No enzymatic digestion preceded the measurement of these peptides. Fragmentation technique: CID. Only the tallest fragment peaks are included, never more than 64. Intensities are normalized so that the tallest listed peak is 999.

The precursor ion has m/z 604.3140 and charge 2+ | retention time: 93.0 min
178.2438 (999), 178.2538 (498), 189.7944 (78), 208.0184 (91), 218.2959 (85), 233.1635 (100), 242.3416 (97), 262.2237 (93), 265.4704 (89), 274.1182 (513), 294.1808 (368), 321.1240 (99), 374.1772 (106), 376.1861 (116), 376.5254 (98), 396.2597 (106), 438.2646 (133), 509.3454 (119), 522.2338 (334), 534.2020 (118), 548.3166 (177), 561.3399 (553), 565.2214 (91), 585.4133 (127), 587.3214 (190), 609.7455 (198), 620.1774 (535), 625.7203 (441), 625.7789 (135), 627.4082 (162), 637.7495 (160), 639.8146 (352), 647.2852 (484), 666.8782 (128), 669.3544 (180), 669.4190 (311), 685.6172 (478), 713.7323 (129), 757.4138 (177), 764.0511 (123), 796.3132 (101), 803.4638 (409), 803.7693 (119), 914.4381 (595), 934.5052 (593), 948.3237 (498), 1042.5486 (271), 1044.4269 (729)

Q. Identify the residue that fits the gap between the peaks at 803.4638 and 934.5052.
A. A difference of 131.0414 is observed; it matches methionine (M), residue mass 131.0405.

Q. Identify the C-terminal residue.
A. Phenylalanine, i.e. F.

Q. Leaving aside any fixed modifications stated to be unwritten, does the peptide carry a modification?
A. No reportable modification.

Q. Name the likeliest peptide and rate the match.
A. SWMELPGLKF (0.99)

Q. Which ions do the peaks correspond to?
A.
- 914.4381: b8
- 934.5052: y8
- 561.3399: y5
- 274.1182: b2
- 647.2852: b5
- 803.4638: y7
- 294.1808: y2
- 534.2020: b4
- 396.2597: int(PGLK)

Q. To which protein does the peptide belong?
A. Oxidative stress-induced growth inhibitor 2 (OSGIN2, Q9Y236), residues 145 to 154.

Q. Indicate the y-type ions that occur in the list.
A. y2, y5, y7 and y8.

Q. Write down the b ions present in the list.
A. b2, b4, b5 and b8.

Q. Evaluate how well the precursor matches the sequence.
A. Computed m/z 604.3126, giving +2.3 ppm error.